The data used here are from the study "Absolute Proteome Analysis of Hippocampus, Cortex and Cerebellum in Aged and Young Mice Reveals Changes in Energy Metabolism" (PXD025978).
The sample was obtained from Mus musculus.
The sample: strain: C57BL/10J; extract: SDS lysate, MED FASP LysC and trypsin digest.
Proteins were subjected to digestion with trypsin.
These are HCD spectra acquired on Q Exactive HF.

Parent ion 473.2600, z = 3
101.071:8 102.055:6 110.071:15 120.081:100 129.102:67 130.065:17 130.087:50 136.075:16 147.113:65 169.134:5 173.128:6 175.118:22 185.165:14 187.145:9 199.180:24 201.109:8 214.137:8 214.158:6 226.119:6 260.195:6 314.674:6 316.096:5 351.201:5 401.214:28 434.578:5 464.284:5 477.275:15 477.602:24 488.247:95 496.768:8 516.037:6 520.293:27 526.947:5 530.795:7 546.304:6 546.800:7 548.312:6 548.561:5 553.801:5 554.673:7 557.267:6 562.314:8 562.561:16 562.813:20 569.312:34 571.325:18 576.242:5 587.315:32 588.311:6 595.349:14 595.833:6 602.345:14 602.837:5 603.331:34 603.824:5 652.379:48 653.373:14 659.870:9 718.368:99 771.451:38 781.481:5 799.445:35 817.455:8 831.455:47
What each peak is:
175.118 → y1
401.214 → y3
201.109 → y3^2+
488.247 → y4
587.315 → y5
603.331 → b4
718.368 → b5
831.455 → b6
569.312 → y5-H2O
102.055 → E immonium
120.081 → F immonium
Sequence: IRFWDLVSPER (secure)
PTMs: none | Molecular formula: C66H100N18O17 | Precursor mass error: +4.8 ppm | Intensity explained: 40% | Cleavages seen: 6 of 10 | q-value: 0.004 | Order taken from the database: I1-W4, P9-E10